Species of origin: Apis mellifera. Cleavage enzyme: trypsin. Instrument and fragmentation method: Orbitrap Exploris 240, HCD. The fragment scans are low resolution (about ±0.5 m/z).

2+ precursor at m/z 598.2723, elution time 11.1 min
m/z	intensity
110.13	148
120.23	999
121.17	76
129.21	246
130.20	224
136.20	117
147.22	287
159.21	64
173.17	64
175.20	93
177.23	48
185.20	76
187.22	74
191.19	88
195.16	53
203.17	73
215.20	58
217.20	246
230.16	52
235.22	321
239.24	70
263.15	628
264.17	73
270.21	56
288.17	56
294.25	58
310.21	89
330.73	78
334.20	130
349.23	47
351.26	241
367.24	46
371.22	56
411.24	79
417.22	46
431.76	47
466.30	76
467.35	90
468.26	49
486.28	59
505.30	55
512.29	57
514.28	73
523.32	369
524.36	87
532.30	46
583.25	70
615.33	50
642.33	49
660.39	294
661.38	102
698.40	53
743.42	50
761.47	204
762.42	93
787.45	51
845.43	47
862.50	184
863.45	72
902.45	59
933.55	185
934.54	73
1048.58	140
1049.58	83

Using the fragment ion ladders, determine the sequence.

The precursor appears at m/z 598.2723 with charge 2+; its neutral mass is 1194.530 Da.

Here is the y series, read from the C-terminus and starting from water plus a proton (19.018):
y1 147.22: +128.20 = K/Q
y2 294.25: +147.03 = F
y3 351.26: +57.01 = G
y4 466.30: +115.04 = D
y5 523.32: +57.02 = G
y6 660.39: +137.07 = H
y7 761.47: +101.08 = T
y8 862.50: +101.03 = T
y9 933.55: +71.05 = A
y10 1048.58: +115.03 = D
Last y ion to whole peptide (MH+): 146.96 = F

b series, reading in from the N-terminus, initial value a proton (1.007):
b2 263.15: +262.14 = maybe D + F, or D + M(+15.99), or M + M, or V + Y; order not shown
b3 334.20: +71.05 = A
b? 902.45: +568.25 = residues left unassigned
From the end of the b ladder to the whole peptide (MH+, less water): 275.08 = maybe F + K/Q, or K/Q + M(+15.99); order not shown

Peptide: FDATTHGDGFK | calculated mass: 1194.531 Da. The ladders do not distinguish K from Q.

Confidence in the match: very strong, 99%
Fragment ions:
  147.22 y1
  294.25 y2
  351.26 y3
  466.30 y4
  523.32 y5
  660.39 y6
  330.73 y6^2
  761.47 y7
  862.50 y8
  431.76 y8^2
  933.55 y9
  467.35 y9^2
  1048.58 y10
  263.15 b2
  334.20 b3
  902.45 b9
  129.21 y1-18
  505.30 y5-18
  642.33 y6-18
  743.42 y7-18
  417.22 b4-18
  235.22 a2
  110.13 imm(H)
  524.36 y5 M+1
  661.38 y6 M+1
  762.42 y7 M+1
  863.45 y8 M+1
  934.54 y9 M+1